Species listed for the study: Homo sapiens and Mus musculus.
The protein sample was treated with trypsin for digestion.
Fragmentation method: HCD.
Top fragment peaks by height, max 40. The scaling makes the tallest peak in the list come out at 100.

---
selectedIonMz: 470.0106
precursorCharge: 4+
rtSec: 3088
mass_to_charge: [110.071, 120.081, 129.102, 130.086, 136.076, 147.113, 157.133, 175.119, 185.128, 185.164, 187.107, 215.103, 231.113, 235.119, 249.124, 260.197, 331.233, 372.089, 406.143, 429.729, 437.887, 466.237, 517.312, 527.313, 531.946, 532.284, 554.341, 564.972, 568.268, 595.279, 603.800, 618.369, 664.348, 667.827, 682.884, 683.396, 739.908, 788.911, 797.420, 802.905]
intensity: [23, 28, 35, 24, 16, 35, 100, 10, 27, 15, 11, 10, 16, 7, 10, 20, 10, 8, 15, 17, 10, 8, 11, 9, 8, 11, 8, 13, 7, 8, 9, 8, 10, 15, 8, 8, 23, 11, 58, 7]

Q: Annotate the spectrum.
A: {"147.113": "y1", "260.197": "y2", "618.369": "y10(2+)", "682.884": "y11(2+)", "739.908": "y12(2+)", "797.420": "y13(2+)", "531.946": "y13(3+)", "564.972": "y14(3+)", "185.128": "b2", "129.102": "y1-H2O", "130.086": "y1-NH3", "788.911": "y13-NH3(2+)", "157.133": "a2", "187.107": "internal-VD-CO", "215.103": "internal-VD", "110.071": "immonium H", "532.284": "y13(3+) isotope"}

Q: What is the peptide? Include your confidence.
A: ALVDNEQLRHELAQLK
Chance of being right: 0.99

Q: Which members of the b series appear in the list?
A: b2.

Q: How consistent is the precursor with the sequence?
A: The calculated m/z comes out at 470.0114, for an error of -1.8 ppm.